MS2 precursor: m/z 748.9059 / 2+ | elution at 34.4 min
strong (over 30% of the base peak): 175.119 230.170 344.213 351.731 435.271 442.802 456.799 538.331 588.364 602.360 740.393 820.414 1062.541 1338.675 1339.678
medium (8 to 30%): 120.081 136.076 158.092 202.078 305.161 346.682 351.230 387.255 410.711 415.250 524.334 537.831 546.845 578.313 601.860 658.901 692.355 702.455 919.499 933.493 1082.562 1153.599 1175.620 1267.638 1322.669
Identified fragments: y1 175.119 | y3 435.271 | y7 919.499 | y8 1082.562 | y9 1153.599 | b1 344.213 | b2 415.250 | b3 578.313 | b4 692.355 | b5 820.414 | b6 933.493 | b7 1062.541 | b8 1175.620 | y1-NH3 158.092 | y2-NH3 305.161 | a2 387.255 | p-NH3(2+) 740.393 | Imm-F 120.081 | Imm-Y 136.076 | whole tag 230.170
Ranked matches:
#1 [TMT6plex]-NAYNQLELFR - 99%
Mods: a TMT 6/10/11-plex tag on the N-terminus
Formula: C65[13C]4H106N17[15N]O19
Precursor mass error: -0.9 ppm
Share of listed intensity explained: 47%
Backbone bonds with an ion: 9 of 9
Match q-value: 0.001
Source protein: Bacteroides conjugation system ATPase, TraG family (SAMN05421785_11275, A0A1N7QIZ0)
Residues: 347-356
Observed mass: 1495.797 Da
Residues the ladder does not order: none

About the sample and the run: Origin (species): Chryseobacterium sp. P567. The sample: strain: WX1; material: cells; time: 24 h; medium: doxycycline degradation medium. The digestion used trypsin. Spectra from Orbitrap Exploris 480, fragmentation method HCD.